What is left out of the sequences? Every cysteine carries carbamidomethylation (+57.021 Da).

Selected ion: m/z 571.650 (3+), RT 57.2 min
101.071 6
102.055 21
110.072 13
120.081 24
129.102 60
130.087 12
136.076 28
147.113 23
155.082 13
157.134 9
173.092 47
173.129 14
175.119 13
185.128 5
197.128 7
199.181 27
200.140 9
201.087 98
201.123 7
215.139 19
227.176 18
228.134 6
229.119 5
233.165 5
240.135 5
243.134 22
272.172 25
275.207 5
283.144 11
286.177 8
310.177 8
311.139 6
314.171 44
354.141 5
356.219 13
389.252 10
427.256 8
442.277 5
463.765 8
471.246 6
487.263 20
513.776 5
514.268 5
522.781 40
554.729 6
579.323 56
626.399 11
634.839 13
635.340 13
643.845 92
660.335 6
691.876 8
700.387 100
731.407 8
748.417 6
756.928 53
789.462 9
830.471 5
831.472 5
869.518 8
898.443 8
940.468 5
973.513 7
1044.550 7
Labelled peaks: {"147.11": "y1", "275.21": "y2", "389.25": "y3", "973.51": "y9", "487.26": "y9²⁺", "1044.55": "y10", "522.78": "y10²⁺", "579.32": "y11²⁺", "643.85": "y12²⁺", "700.39": "y13²⁺", "756.93": "y14²⁺", "201.09": "b2", "314.17": "b3", "427.26": "b4", "129.10": "y1-H2O", "130.09": "y1-NH3", "513.78": "y10-H2O²⁺", "514.27": "y10-NH3²⁺", "634.84": "y12-H2O²⁺", "691.88": "y13-NH3²⁺", "748.42": "y14-NH3²⁺", "173.09": "a2", "286.18": "a3", "157.13": "internal LA-CO", "185.13": "internal LA", "199.18": "internal IL-CO", "215.14": "internal EI-CO", "227.18": "internal IL", "243.13": "internal EI", "356.22": "internal EIL", "102.06": "E immonium", "635.34": "y12-H2O²⁺ M+1"}
Interpretation: AEILELAGNAARDNKK
Confidence in the match: almost certain, 99%
Modified residues: none
Formula: C72H125N23O25
Matched intensity: 74%
Bond coverage: 9 of 15
Stretches of unproven order: A1-E2, G8-D13

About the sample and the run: organism=Homo sapiens. Conditions of this sample: strain: K562; material: nuclear fraction; extract: total protein; method: nanoLC-MS/MS Q Exactive Plus, data-dependent. Fragmentation | HCD.